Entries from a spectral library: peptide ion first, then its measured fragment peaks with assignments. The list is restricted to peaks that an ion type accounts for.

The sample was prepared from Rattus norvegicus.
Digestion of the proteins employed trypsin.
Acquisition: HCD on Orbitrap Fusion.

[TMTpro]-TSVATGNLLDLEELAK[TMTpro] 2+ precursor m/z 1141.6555
273.119	5	int(TGN)
285.156	3	int(GNL)
305.214	42	whole tag
372.176	5	int(LEE)
378.267	10	a1
406.262	51	b1
451.320	100	y1
465.299	7	a2
475.284	15	b2-H2O
493.294	62	b2
522.357	66	y2
564.368	29	a3
574.352	14	b3-H2O
592.362	65	b3
635.406	4	a4
635.441	36	y3
663.400	62	b4
736.453	4	a5
746.436	5	b5-H2O
746.474	4	y4-H2O
764.447	27	b5
764.484	27	y4
821.469	14	b6
875.515	4	y5-H2O
893.526	20	y5
907.517	7	a7
935.512	42	b7
1006.610	30	y6
1020.600	7	a8
1048.596	32	b8
1121.637	17	y7
1132.651	6	precursor-H2O²⁺
1161.680	16	b9
1234.721	12	y8
1259.679	4	b10-NH3
1276.707	30	b10
1347.806	4	y9
1389.792	5	b11
1518.841	9	b12
1619.914	4	y12
1647.879	7	b13
How sure: 99%